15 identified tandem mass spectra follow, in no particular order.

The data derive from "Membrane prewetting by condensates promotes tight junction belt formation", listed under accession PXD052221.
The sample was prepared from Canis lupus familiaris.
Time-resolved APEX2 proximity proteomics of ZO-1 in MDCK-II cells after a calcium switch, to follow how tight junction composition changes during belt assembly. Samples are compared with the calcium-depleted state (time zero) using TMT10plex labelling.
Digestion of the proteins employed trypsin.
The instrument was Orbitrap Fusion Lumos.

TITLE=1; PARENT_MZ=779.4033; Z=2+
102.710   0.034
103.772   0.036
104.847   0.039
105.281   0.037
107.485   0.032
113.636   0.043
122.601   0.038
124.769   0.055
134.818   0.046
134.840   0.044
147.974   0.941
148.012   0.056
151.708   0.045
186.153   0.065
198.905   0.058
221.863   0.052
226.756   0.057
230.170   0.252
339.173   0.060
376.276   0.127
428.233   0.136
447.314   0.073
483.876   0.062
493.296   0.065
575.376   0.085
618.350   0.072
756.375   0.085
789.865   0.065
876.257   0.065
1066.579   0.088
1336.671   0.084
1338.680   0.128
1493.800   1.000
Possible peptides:
#1 (+229.16)-M(+15.99)DQAEYQAK(+229.16) [fairly high]
What each peak is: cleaved tag 230.170; y1+ 376.276; b2-CH4SO+ 428.233; y2+ 447.314; y3+ 575.376; b5-CH4SO+ 756.375; y7+ 1066.579

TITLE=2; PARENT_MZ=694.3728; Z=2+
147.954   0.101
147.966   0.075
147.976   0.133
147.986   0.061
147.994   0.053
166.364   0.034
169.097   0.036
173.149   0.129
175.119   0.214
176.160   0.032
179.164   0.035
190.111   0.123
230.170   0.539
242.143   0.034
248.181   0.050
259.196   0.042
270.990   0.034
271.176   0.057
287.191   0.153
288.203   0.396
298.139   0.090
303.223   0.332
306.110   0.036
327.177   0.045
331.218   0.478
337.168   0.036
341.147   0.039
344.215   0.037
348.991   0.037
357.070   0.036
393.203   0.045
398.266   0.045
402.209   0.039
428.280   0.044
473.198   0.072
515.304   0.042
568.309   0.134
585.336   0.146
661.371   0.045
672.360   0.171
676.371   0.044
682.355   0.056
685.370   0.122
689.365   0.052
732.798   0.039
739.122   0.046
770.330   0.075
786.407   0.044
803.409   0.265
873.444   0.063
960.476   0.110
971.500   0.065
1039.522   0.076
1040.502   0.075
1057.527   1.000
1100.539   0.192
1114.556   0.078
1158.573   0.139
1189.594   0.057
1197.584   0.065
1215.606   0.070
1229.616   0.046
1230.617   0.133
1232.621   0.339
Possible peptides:
#1 (+229.16)-TPSSSNPAELR [high]
What each peak is: internal PA 169.097; y1+ 175.119; cleaved tag 230.170; y2-NH3+ 271.176; y2+ 288.203; internal PAE 298.139; a1+ 303.223; b1+ 331.218; internal PSSSN 473.198; b3+ 515.304; y5-NH3+ 568.309; y5+ 585.336; a5+ 661.371; y6-NH3+ 682.355; p-H2O++ 685.370; b5+ 689.365; y7+ 786.407; b6+ 803.409; y8+ 873.444; y9+ 960.476; b8+ 971.500; y10-H2O+ 1039.522; y10-NH3+ 1040.502; y10+ 1057.527; b9+ 1100.539

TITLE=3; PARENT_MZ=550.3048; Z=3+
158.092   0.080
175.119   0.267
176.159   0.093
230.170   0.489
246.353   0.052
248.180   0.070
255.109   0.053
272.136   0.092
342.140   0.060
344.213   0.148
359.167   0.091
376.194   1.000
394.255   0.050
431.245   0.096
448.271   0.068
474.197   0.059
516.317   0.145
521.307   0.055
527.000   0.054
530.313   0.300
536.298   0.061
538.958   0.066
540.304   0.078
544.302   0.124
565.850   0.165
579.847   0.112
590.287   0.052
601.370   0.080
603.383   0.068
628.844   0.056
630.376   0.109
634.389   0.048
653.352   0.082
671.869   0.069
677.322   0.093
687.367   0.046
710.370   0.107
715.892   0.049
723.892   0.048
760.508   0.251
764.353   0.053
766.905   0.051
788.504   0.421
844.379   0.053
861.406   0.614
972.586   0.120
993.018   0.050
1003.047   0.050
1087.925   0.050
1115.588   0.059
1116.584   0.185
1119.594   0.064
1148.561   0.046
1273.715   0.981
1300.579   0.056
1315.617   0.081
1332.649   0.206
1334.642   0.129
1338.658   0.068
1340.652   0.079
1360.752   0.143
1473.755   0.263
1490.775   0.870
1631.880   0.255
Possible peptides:
#1 (+229.16)-NSK(+229.16)PSSVDSNR [high]
What each peak is: y1-NH3+ 158.092; y1+ 175.119; cleaved tag 230.170; y2-NH3+ 272.136; b1+ 344.213; y3-NH3+ 359.167; y3+ 376.194; b2+ 431.245; y4-NH3+ 474.197; b6-H2O++ 521.307; b6++ 530.313; p-H2O+++ 544.302; b7++ 579.847; y5+ 590.287; b8-NH3++ 628.844; y10++ 653.352; b9-H2O++ 671.869; y6+ 677.322; a3+ 760.508; y7+ 764.353; b3+ 788.504; y8-NH3+ 844.379; y8+ 861.406; b5+ 972.586; b8+ 1273.715; b9+ 1360.752

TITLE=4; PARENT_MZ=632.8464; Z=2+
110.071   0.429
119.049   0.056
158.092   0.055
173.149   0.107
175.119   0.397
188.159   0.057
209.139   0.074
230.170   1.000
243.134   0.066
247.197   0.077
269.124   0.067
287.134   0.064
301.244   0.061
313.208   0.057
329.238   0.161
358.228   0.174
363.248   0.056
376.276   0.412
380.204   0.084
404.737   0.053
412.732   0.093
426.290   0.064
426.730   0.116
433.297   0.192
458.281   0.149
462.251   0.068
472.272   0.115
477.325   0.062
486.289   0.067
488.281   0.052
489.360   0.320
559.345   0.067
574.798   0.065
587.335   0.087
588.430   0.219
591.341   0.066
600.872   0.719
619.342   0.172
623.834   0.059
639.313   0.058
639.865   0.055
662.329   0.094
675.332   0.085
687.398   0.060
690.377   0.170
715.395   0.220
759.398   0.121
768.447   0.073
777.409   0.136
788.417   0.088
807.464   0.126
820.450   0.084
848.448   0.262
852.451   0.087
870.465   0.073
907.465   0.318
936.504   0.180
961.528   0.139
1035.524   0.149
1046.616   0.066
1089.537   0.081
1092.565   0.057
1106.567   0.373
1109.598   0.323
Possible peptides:
#1 (+229.16)-QGGFASALER [high]
What each peak is: y1-NH3+ 158.092; y1+ 175.119; cleaved tag 230.170; y2-NH3+ 287.134; b1+ 358.228; b3+ 472.272; y4+ 488.281; a4+ 591.341; b4+ 619.342; p-H2O++ 623.834; b5+ 690.377; b6-H2O+ 759.398; b6+ 777.409; a7+ 820.450; b7+ 848.448; y9+ 907.465; b8+ 961.528

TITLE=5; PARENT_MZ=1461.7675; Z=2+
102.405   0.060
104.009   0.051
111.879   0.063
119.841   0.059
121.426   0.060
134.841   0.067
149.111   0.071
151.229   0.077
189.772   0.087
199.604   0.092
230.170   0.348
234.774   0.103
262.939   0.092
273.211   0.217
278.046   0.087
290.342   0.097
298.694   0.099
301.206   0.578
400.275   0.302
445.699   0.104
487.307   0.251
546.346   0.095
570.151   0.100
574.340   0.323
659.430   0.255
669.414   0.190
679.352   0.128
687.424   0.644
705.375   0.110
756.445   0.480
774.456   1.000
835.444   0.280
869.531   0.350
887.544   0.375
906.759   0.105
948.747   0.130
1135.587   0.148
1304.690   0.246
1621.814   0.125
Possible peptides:
#1 (+229.16)-AVSSLSLPTTDTSEGLGLEGVGNYIGR [fairly high]
What each peak is: cleaved tag 230.170; a1+ 273.211; b1+ 301.206; b2+ 400.275; b3+ 487.307; a4+ 546.346; b4+ 574.340; a5+ 659.430; b5-H2O+ 669.414; y6+ 679.352; b5+ 687.424; b6-H2O+ 756.445; b6+ 774.456; y8+ 835.444; b7-H2O+ 869.531; b7+ 887.544; y13+ 1304.690; y16+ 1621.814

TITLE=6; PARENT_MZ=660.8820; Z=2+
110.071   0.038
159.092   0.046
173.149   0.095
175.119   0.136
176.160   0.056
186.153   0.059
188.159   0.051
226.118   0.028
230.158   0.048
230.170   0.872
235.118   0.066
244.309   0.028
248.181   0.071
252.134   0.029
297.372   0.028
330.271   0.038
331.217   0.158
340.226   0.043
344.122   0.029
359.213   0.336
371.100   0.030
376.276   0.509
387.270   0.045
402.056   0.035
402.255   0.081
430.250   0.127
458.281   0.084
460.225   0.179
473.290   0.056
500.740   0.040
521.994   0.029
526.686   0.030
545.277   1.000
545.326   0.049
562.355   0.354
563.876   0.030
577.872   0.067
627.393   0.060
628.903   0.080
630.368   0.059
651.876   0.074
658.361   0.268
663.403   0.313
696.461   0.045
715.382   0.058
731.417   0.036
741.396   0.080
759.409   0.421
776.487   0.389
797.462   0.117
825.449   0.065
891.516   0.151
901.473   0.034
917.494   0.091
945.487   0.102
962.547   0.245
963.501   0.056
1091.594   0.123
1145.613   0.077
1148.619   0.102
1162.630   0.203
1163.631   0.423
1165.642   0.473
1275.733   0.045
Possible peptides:
#1 (+229.16)-EADLTWK(+229.16) [high]
What each peak is: immonium W 159.092; cleaved tag 230.170; a1+ 331.217; b1+ 359.213; y1+ 376.276; a2+ 402.255; b2+ 430.250; b3+ 545.277; y2-NH3+ 545.326; y2+ 562.355; a4+ 630.368; p-H2O++ 651.876; b4+ 658.361; y3+ 663.403; a5+ 731.417; b5-H2O+ 741.396; b5+ 759.409; y4+ 776.487; y5+ 891.516; a6+ 917.494; b6+ 945.487; y6+ 962.547

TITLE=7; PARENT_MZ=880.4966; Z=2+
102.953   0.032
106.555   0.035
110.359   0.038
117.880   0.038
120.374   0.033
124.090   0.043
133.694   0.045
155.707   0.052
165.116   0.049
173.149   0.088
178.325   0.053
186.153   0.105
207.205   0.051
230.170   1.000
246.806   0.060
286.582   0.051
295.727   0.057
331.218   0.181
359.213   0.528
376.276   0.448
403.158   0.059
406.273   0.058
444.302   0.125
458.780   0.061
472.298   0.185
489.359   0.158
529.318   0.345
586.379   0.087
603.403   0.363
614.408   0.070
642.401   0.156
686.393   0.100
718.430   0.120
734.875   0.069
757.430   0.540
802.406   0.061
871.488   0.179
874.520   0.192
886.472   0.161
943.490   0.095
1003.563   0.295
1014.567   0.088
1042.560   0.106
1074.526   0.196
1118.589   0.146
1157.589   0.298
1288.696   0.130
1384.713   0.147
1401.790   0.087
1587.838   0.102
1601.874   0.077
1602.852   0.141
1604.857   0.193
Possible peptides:
#1 (+229.16)-ELGLDEGVDNLK(+229.16) [high]
What each peak is: cleaved tag 230.170; a1+ 331.218; b1+ 359.213; y1+ 376.276; a2+ 444.302; b2+ 472.298; y2+ 489.359; b3+ 529.318; y3-NH3+ 586.379; y3+ 603.403; a4+ 614.408; b4+ 642.401; y4+ 718.430; b5+ 757.430; p-H2O++ 871.488; y6+ 874.520; b6+ 886.472; b7+ 943.490; y7+ 1003.563; a8+ 1014.567; b8+ 1042.560; y8+ 1118.589; b9+ 1157.589; y10+ 1288.696; b11+ 1384.713; y11+ 1401.790

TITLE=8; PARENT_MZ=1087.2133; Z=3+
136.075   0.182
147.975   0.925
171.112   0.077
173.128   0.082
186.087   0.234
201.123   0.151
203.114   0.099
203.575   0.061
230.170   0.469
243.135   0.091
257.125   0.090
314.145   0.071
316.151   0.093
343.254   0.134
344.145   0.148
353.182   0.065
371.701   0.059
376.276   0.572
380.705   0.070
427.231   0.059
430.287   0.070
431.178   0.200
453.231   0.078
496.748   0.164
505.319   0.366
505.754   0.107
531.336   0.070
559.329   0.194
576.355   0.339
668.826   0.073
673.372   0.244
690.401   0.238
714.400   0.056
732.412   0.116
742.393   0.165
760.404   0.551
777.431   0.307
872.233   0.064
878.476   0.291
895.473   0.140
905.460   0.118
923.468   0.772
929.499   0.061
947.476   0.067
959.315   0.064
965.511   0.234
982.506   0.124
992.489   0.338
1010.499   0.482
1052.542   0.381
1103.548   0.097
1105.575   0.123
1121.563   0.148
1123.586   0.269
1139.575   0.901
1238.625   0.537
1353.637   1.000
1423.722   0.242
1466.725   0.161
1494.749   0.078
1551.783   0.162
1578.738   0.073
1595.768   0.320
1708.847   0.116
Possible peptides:
#1 (+229.16)-ISENSYSLDDLEIGAGQVSSSTSNAEK(+229.16) [high]
What each peak is: immonium Y 136.075; internal IG 171.112; internal SL-CO 173.128; internal GQ 186.087; internal SL 201.123; cleaved tag 230.170; internal LE 243.135; internal AGQ 257.125; internal GAGQ 314.145; internal SLD 316.151; b1+ 343.254; internal LDD 344.145; y1+ 376.276; y5-NH3++ 380.705; b2+ 430.287; internal SLDD 431.178; y2+ 505.319; a3+ 531.336; b3+ 559.329; y3+ 576.355; b4+ 673.372; y4+ 690.401; a5+ 732.412; b5-H2O+ 742.393; b5+ 760.404; y5+ 777.431; y6+ 878.476; a6+ 895.473; b6-H2O+ 905.460; b6+ 923.468; y7+ 965.511; a7+ 982.506; b7-H2O+ 992.489; b7+ 1010.499; y8+ 1052.542; b8-H2O+ 1105.575; y9-H2O+ 1121.563; b8+ 1123.586; y9+ 1139.575; b10+ 1353.637; y12+ 1423.722; b11+ 1466.725; y13+ 1494.749; y14+ 1551.783; b12-NH3+ 1578.738; b12+ 1595.768; b13+ 1708.847

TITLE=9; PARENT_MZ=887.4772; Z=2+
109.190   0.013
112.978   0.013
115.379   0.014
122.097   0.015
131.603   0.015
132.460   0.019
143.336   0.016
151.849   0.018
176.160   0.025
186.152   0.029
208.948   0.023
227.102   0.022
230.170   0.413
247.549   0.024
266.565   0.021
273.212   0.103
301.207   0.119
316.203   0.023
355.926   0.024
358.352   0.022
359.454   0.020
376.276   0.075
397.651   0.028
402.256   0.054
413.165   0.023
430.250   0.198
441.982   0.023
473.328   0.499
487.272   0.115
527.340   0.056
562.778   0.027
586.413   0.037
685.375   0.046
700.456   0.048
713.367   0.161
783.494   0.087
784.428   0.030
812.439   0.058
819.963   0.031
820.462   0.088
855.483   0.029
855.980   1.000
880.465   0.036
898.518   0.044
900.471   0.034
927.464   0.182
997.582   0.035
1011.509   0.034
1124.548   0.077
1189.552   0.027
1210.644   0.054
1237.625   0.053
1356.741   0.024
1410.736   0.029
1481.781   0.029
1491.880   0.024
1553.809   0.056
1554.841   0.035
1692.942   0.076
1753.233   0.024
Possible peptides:
#1 (+229.16)-AEGPEVDM(+15.99)NLPK(+229.16) [high]
What each peak is: cleaved tag 230.170; a1+ 273.212; b1+ 301.207; y1+ 376.276; a2+ 402.256; internal EGPE 413.165; b2+ 430.250; y2+ 473.328; b3+ 487.272; y3+ 586.413; a5+ 685.375; y4+ 700.456; b5+ 713.367; y5-CH4SO+ 783.494; b6+ 812.439; p-CH4SO++ 855.483; y6-CH4SO+ 898.518; b7+ 927.464; y7-CH4SO+ 997.582; b9-CH4SO+ 1124.548; b10-CH4SO+ 1237.625

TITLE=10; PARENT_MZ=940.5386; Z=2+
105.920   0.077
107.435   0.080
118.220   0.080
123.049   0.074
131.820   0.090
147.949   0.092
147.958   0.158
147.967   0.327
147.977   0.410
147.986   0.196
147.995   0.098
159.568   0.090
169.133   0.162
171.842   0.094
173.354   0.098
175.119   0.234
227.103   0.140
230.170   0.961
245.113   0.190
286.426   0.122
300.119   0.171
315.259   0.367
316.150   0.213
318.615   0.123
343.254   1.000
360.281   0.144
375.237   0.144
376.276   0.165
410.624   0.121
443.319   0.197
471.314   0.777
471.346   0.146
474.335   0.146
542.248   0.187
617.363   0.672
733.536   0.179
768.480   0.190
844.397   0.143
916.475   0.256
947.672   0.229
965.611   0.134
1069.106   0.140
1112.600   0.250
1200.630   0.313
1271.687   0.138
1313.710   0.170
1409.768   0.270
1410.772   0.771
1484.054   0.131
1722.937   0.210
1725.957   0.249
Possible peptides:
#1 (+229.16)-LQPLSPVPSDLEISR [high]
What each peak is: y1+ 175.119; cleaved tag 230.170; internal PSD 300.119; a1+ 315.259; internal SDL 316.150; b1+ 343.254; y3+ 375.237; a2+ 443.319; b2+ 471.314; internal PSDLE 542.248; y5+ 617.363; b5+ 768.480; y8+ 916.475; y10+ 1112.600; y13+ 1409.768

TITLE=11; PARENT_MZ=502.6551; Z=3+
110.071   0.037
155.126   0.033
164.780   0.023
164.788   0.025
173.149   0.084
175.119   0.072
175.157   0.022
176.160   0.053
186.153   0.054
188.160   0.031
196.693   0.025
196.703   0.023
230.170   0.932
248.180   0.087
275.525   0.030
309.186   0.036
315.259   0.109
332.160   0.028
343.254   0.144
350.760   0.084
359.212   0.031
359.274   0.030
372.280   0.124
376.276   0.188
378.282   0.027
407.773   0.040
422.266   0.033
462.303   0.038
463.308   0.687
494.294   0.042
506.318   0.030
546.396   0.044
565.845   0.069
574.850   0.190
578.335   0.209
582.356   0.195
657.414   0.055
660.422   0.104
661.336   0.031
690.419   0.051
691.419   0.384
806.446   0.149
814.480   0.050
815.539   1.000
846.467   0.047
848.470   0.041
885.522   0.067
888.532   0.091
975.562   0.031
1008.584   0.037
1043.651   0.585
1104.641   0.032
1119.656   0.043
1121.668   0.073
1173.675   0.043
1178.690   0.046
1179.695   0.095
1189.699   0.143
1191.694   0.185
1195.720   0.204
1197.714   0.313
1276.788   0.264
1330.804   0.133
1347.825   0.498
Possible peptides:
#1 (+229.16)-LK(+229.16)DIDSK(+229.16) [high]
What each peak is: cleaved tag 230.170; a1+ 315.259; b1+ 343.254; b2++ 350.760; y1+ 376.276; y2+ 463.308; b6++ 565.845; y3+ 578.335; y6++ 582.356; y4+ 691.419; y5+ 806.446; b3+ 815.539; b5+ 1043.651

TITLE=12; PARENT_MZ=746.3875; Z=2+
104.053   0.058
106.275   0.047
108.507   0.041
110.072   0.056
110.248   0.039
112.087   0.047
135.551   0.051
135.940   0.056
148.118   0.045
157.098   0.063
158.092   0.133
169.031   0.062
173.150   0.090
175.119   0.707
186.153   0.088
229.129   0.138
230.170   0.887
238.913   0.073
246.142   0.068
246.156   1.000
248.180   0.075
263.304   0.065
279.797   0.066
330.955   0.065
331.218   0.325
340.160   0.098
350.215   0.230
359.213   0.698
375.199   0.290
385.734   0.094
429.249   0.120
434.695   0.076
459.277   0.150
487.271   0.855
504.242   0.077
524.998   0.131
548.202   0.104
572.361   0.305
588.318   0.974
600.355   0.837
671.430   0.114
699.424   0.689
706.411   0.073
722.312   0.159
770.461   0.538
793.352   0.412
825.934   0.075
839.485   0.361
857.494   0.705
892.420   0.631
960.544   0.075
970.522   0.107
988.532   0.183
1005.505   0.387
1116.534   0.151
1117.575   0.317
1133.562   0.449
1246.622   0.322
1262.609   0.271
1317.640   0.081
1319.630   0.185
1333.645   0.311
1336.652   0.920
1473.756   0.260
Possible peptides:
#1 (+229.16)-EQLVASMEEAR [high]
What each peak is: immonium M 104.053; immonium R-NH3 112.087; y1-NH3+ 158.092; y1+ 175.119; y2-NH3+ 229.129; cleaved tag 230.170; y2+ 246.156; a1+ 331.218; b1+ 359.213; y3+ 375.199; a2+ 459.277; b2+ 487.271; y4+ 504.242; a3+ 572.361; b3+ 600.355; a4+ 671.430; b4+ 699.424; y6+ 722.312; b5+ 770.461; y7+ 793.352; b6-H2O+ 839.485; b6+ 857.494; y8+ 892.420; a7+ 960.544; b7-H2O+ 970.522; b7+ 988.532; y9+ 1005.505; y10-NH3+ 1116.534; b8+ 1117.575; y10+ 1133.562; b9+ 1246.622

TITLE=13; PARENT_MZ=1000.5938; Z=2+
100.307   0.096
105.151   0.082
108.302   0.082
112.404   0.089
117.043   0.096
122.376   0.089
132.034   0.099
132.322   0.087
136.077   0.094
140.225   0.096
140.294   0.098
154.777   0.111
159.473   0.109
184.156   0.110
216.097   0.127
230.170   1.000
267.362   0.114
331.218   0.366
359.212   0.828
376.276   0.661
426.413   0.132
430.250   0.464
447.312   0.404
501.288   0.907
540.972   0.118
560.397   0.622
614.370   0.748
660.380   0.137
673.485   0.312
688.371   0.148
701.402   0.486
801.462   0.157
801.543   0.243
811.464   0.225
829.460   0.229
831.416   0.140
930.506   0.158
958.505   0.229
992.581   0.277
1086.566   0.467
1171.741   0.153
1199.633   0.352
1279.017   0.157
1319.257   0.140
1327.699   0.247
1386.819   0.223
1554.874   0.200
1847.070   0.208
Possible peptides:
#1 (+229.16)-EAALSQEQIQILAK(+229.16) [high]
What each peak is: internal SQ 216.097; cleaved tag 230.170; a1+ 331.218; b1+ 359.212; y1+ 376.276; b2+ 430.250; y2+ 447.312; b3+ 501.288; y3+ 560.397; b4+ 614.370; y4+ 673.485; b5+ 701.402; a6+ 801.462; y5+ 801.543; b6+ 829.460; a7+ 930.506; b7+ 958.505; b8+ 1086.566; b10+ 1327.699; y10+ 1386.819

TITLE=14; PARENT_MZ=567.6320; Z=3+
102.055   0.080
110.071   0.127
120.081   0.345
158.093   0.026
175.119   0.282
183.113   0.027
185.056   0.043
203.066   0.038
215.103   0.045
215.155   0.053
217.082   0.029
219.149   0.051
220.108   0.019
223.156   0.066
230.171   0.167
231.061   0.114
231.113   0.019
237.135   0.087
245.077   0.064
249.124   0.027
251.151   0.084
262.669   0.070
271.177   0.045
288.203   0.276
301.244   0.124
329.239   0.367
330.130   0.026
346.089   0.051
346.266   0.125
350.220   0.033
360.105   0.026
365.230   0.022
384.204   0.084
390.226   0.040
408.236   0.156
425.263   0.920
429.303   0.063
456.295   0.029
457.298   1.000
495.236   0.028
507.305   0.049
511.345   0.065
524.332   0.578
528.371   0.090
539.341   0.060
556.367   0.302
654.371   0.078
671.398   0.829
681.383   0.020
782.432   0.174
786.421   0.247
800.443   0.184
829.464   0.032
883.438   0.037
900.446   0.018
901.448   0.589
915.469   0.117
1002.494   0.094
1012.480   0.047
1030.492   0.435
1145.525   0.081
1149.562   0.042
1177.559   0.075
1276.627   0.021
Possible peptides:
#1 (+229.16)-VQVDDDEFVHLR [high]
What each peak is: immonium E 102.055; immonium H 110.071; immonium F 120.081; y1-NH3+ 158.093; y1+ 175.119; internal DD-CO 203.066; internal VD 215.103; internal DE-CO 217.082; internal HL-CO 223.156; cleaved tag 230.171; internal DD 231.061; internal VH 237.135; internal DE 245.077; internal HL 251.151; y4++ 262.669; y2-NH3+ 271.177; y2+ 288.203; a1+ 301.244; b1+ 329.239; internal VDD 330.130; internal DDD 346.089; internal VHL 350.220; internal DDE 360.105; internal FVH 384.204; y3-NH3+ 408.236; y3+ 425.263; a2+ 429.303; b2+ 457.298; y4-NH3+ 507.305; y4+ 524.332; a3+ 528.371; b3-NH3+ 539.341; b3+ 556.367; b4-NH3+ 654.371; b4+ 671.398; y6-H2O+ 782.432; b5+ 786.421; y6+ 800.443; b6-H2O+ 883.438; b6+ 901.448; y7+ 915.469; a7+ 1002.494; b7-H2O+ 1012.480; b7+ 1030.492; y9+ 1145.525; a8+ 1149.562; b8+ 1177.559; b9+ 1276.627

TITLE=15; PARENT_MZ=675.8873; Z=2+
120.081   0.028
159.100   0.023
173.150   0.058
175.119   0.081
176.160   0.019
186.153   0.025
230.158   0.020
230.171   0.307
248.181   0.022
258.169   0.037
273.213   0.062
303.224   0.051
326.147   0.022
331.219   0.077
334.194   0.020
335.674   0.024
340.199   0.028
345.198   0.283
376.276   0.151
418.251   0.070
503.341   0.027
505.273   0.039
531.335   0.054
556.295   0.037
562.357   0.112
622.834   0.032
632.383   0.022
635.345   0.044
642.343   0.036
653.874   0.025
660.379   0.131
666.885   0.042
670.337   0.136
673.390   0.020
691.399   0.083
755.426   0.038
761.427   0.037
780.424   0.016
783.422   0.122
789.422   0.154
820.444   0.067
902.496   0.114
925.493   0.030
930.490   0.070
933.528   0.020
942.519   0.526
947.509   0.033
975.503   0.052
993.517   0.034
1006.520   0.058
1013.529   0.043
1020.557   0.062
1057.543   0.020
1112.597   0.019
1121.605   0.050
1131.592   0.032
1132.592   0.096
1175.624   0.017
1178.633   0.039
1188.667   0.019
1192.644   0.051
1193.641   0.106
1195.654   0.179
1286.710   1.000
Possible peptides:
#1 (+229.16)-TSLEEWK(+229.16) [high]
What each peak is: cleaved tag 230.171; a1+ 303.224; b1+ 331.219; y1+ 376.276; b2+ 418.251; a3+ 503.341; b3+ 531.335; y2+ 562.357; a4+ 632.383; b4+ 660.379; p-H2O++ 666.885; y3-H2O+ 673.390; y3+ 691.399; a5+ 761.427; b5+ 789.422; y4+ 820.444; y5+ 933.528; a6+ 947.509; b6+ 975.503; y6+ 1020.557